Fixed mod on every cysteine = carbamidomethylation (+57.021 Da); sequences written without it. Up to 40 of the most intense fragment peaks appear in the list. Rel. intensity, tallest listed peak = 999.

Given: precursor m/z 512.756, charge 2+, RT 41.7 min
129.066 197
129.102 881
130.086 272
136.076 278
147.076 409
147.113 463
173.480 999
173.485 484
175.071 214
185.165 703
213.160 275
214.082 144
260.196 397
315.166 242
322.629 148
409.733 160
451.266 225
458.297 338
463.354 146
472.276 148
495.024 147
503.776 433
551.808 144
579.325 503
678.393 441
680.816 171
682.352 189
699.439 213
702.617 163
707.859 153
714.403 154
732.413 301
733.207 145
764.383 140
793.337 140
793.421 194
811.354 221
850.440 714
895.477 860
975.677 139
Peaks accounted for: y3 (451.266) | y4 (579.325) | y5 (678.393) | y6 (793.421) | y7 (850.440) | b2 (175.071) | b3-H2O (214.082) | a2 (147.076) | immonium Y (136.076)
Top hit: SSGDVQYLR (confidence 99%)
Formula: C43H69N13O16; Calculated monoisotopic mass: 1023.4985 Da; Matched intensity: 25%; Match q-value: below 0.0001; Precursor neutral mass: 1023.497 Da; Order not shown by the fragments: Y7-R9

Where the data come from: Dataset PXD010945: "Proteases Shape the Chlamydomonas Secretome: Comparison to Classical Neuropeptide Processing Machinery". Taxon: Chlamydomonas reinhardtii. Sample details: material: soluble secretome of mating gametes; extract: SDS-PAGE gel slice, tryptic digest. For digestion, trypsin was used. Tandem mass spectra were obtained on Orbitrap Fusion by means of HCD fragmentation.